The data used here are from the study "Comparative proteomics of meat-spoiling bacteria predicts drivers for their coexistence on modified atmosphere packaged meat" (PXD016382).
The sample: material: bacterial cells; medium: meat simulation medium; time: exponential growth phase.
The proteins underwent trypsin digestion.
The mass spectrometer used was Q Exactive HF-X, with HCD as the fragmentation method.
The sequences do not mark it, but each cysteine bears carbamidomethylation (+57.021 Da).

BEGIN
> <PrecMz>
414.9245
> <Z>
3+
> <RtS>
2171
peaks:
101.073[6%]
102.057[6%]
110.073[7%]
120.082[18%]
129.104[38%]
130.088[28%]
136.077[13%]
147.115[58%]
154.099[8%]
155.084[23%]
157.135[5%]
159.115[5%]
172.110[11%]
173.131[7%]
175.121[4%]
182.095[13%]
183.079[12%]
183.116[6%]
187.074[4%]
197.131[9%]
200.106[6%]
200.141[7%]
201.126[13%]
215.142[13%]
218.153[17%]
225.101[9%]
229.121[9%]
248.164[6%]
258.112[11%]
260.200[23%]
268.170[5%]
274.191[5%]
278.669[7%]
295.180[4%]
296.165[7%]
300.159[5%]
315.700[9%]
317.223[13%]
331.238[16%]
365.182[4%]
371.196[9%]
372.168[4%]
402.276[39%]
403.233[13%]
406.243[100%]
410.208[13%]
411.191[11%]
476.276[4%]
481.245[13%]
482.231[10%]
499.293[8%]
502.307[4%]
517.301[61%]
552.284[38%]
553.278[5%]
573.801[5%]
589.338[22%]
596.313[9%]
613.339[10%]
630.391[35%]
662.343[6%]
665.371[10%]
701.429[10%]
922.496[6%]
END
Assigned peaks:
147.115: y1 +K
218.153: y2 +A
317.223: y3 +V
159.115: y3^2
499.293: b4
613.339: b5 +N
129.104: y1-18
130.088: y1-17
200.141: y2-18
201.126: y2-17
120.082: b2-18^2
596.313: b5-17
101.073: imm. Q
102.057: imm. E
Top hit: KQLENLTVVAK (99%)
Mods: none | Monoisotopic mass: 1241.7343 Da | Share of listed intensity explained: 26% | Bond coverage: 5 of 10 | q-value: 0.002 | Order not shown by the fragments: K1-E4, L6-V8
Further peaks fit a co-eluting peptide: QALDAALK/2 at m/z 415.25, with b2 200.106, y2 260.200, y3 331.238, y4 402.276, y5 517.301, y6 630.391, y7 701.429